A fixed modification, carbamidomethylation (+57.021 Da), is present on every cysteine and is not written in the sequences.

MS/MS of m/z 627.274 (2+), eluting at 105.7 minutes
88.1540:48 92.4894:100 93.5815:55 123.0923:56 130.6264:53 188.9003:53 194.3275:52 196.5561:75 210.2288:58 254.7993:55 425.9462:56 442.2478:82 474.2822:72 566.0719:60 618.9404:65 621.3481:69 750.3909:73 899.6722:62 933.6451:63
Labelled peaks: 474.2822 is y3, 621.3481 is y4, 750.3909 is y5
Peptide: DSDDAEFLWR
Confidence: fairly high, 90%
Mods: none; Calculated monoisotopic mass: 1252.5360 Da; Share of listed intensity explained: 18%; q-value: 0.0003; Residues whose order the peaks leave open: D1-A5, L8-R10

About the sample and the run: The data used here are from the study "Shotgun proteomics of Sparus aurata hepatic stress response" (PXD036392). The origin of the sample is Sparus aurata. Sample conditions: material: liver; trial: net handling; time: 45 days. The digesting enzyme was trypsin. What were the spectra measured on? Q Exactive.